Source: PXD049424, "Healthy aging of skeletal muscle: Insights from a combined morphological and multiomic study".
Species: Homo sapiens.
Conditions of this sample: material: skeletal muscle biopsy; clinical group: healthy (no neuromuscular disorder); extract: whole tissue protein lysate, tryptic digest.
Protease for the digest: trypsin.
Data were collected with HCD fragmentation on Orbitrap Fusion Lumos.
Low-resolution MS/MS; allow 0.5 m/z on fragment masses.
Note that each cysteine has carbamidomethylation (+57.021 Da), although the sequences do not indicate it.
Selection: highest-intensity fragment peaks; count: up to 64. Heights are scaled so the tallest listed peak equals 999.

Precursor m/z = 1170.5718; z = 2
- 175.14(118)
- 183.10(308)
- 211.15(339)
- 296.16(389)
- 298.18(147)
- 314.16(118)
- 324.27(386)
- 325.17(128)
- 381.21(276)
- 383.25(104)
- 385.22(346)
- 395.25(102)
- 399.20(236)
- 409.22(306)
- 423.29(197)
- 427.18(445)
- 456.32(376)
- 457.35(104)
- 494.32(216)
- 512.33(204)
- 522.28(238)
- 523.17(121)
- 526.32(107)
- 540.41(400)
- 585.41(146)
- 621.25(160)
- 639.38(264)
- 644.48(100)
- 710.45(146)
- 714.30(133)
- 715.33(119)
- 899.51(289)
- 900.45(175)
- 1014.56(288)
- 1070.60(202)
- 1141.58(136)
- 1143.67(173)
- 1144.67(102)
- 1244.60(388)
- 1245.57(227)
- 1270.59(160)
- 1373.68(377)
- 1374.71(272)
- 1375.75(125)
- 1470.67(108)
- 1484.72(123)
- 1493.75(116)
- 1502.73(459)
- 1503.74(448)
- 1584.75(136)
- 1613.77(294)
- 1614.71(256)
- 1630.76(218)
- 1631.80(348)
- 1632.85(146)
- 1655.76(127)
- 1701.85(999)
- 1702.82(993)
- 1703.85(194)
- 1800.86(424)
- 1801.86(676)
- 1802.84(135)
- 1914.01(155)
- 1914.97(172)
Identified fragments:
| m/z | ion |
|---|---|
| 175.14 | y1+ +R |
| 385.22 | y3+ +PL |
| 456.32 | y4+ +A |
| 585.41 | y5+ +E |
| 714.30 | y6+ +E |
| 899.51 | y8+ +AN |
| 1014.56 | y9+ +D |
| 1143.67 | y10+ +E |
| 1244.60 | y11+ +T |
| 1373.68 | y12+ +E |
| 1502.73 | y13+ +E |
| 1630.76 | y14+ +Q |
| 1701.85 | y15+ +A |
| 1800.86 | y16+ +V |
| 1914.01 | y17+ +I |
| 314.16 | b3+ +ESP |
| 427.18 | b4+ +I |
| 540.41 | b5+ +I |
| 639.38 | b6+ +V |
| 710.45 | b7+ +A |
| 1613.77 | y14-NH3+ |
| 296.16 | b3-H2O+ |
| 409.22 | b4-H2O+ |
| 522.28 | b5-H2O+ |
| 621.25 | b6-H2O+ |
| 399.20 | a4+ |
| 512.33 | a5+ |
| 1484.72 | y13-H2O+ or a14+ |
| 457.35 | y4+ M+1 |
| 900.45 | y8+ M+1 |
| 1144.67 | y10+ M+1 |
| 1245.57 | y11+ M+1 |
| 1374.71 | y12+ M+1 |
| 1503.74 | y13+ M+1 |
| 1614.71 | y14-NH3+ M+1 |
| 1702.82 | y15+ M+1 |
| 1914.97 | y17+ M+1 |
Leading candidate: ESPIIVAQEETEDANEEAPLR (fairly confident)
Mods: none; Monoisotopic mass: 2339.1129 Da; Precursor error: +6.9 ppm; Cleavages seen: 16 of 20; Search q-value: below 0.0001; From protein: Isoform 2 of Sarcalumenin (SRL, Q86TD4-1); Residues: 472-492